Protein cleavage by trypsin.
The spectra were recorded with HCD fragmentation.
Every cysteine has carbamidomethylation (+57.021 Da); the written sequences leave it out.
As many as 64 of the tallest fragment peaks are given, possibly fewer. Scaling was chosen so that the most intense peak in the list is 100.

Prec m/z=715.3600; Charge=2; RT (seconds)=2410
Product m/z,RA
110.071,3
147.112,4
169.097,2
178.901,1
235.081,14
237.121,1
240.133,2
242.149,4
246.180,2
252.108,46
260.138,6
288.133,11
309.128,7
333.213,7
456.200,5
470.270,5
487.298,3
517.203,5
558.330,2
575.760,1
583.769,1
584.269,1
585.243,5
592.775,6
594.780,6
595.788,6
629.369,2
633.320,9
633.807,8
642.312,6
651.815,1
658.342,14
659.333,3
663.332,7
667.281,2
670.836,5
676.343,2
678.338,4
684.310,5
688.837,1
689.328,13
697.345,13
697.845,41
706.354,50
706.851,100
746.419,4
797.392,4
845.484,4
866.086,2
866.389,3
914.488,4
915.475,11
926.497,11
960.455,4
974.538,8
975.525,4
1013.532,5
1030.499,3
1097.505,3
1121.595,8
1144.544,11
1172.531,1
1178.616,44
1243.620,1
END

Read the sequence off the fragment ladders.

Taking the precursor at m/z 715.3600 with its charge of 2+, we get a neutral mass of 1428.705 Da.

y ions, from the C-terminus, starting at water plus a proton (19.018):
y1 147.112: +128.094 = K
y2 246.180: +99.068 = V
y3 333.213: +87.033 = S
y4 470.270: +137.057 = H
y6 746.419: +276.149 = a gap that could be L/I + Y
y7 845.484: +99.065 = V
y9 1121.595: +276.111 = a gap that could be E + F
y10 1178.616: +57.021 = G
Last y -> MH+ (whole peptide): 251.10 = a gap that could be H + N

b ions read from the N-terminal end; the starting point is a proton (1.007):
b2 252.108: +251.101 = a gap that could be H + N
b3 309.128: +57.020 = G
b4 456.200: +147.072 = F
b5 585.243: +129.043 = E
b6 684.310: +99.067 = V
b7 797.392: +113.082 = L/I
b8 960.455: +163.063 = Y
b9 1097.505: +137.050 = H
Between the last b ion and the whole peptide (MH+ - H2O): 314.20 = a gap, not read here

What the steps support is [251.101]GFEVLYHSVK; they leave the rest open. L stands for leucine or isoleucine, which have the same mass.

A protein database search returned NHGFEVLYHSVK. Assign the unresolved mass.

251.101: NH, 251.102 by calculation
Peptide mass: 1428.715 Da (calculated).

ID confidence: 0.99
Annotation:
  110.07 imm(H)
  147.11 y1
  235.08 b2-NH3
  246.18 y2
  252.11 b2
  309.13 b3
  333.21 y3
  456.20 b4
  470.27 y4
  583.77 b10-H2O 2+
  584.27 b10-H2O 2+ isotope
  585.24 b5
  592.78 b10 2+
  642.31 b11 2+
  658.34 y11 2+
  667.28 b6-NH3
  684.31 b6
  706.35 parent-H2O 2+
  706.85 parent-NH3 2+
  746.42 y6
  797.39 b7
  845.48 y7
  960.46 b8
  1097.51 b9
  1121.60 y9
  1178.62 y10